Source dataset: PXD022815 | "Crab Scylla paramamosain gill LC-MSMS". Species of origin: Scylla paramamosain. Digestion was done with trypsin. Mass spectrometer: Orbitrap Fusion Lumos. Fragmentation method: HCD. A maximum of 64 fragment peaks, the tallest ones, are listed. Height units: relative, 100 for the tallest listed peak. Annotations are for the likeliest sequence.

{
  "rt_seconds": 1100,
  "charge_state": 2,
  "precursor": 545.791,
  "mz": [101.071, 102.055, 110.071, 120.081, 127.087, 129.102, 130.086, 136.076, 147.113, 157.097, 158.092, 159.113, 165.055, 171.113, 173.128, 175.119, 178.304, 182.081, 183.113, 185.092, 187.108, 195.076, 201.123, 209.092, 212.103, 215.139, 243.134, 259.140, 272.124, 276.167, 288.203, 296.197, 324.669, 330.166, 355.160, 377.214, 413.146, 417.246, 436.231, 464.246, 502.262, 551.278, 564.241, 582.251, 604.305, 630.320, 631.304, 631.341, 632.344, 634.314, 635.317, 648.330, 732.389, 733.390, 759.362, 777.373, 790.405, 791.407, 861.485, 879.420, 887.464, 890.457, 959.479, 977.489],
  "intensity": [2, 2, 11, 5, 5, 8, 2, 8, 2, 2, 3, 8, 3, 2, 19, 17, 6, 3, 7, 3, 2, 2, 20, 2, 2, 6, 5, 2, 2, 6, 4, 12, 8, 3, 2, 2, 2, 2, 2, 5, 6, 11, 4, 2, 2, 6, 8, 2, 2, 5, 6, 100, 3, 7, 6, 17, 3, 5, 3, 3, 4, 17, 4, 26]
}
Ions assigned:
175.119  y1 +R
276.167  y2 +T
377.214  y3 +T
464.246  y4 +S
551.278  y5 +S
648.330  y6 +P
324.669  y6^2
777.373  y7 +E
890.457  y8 +L
977.489  y9 +S
201.123  b2 +IS
158.092  y1-NH3
259.140  y2-NH3
630.320  y6-H2O
631.304  y6-NH3
759.362  y7-H2O
959.479  y9-H2O
183.113  b2-H2O
296.197  b3-H2O
173.128  a2
157.097  int PS-CO
185.092  int PS
215.139  int LE-CO
243.134  int LE
272.124  int PSS
330.166  int SLE
102.055  immonium E
Leading candidate: ISLEPSSTTR (99%)
Modified residues: none; Formula: C45H79N13O18; Matched intensity: 69%; Protein match: Calponin-homology (CH) domain-containing protein (O3P69_019218, A0AAW0SWZ8); Precursor neutral mass: 1089.567 Da; Residues the ladder does not order: none